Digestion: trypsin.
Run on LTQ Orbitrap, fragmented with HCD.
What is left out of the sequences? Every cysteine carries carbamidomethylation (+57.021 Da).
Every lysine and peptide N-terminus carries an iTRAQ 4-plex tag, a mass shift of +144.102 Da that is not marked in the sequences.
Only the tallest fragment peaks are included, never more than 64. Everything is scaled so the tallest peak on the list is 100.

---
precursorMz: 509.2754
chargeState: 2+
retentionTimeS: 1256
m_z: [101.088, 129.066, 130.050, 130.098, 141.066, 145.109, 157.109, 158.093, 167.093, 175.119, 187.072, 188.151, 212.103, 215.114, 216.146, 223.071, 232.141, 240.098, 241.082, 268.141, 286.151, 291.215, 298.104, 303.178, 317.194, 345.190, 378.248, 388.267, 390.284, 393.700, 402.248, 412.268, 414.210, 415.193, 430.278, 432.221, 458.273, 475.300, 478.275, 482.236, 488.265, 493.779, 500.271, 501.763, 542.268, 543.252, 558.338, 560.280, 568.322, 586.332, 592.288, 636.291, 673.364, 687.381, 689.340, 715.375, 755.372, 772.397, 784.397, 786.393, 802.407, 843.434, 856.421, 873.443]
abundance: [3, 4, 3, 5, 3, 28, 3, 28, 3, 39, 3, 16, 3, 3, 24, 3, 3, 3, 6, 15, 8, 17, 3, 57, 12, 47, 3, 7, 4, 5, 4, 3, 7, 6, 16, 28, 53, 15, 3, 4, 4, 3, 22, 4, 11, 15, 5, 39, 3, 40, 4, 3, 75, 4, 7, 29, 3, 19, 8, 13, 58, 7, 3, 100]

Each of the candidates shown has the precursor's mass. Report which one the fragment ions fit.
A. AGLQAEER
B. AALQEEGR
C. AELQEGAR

C: AELQEGAR.

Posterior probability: 99%
Fragment assignments: internal GA at 129.066; tag ion at 145.109; y1-18 at 157.109; y1-17 at 158.093; y1 at 175.119; internal EG at 187.072; a1 at 188.151; b1 at 216.146; y3-17 at 286.151; y3 at 303.178; a2 at 317.194; b2 at 345.190; y4-18 at 414.210; y4-17 at 415.193; a3 at 430.278; y4 at 432.221; b3 at 458.273; prec-18(2+) at 500.271; y5-18 at 542.268; y5-17 at 543.252; a4 at 558.338; y5 at 560.280; b4-18 at 568.322; b4 at 586.332; y6 at 673.364; a5 at 687.381; b5 at 715.375; b6-17 at 755.372; b6 at 772.397; y7-18 at 784.397; y7 at 802.407; b7 at 843.434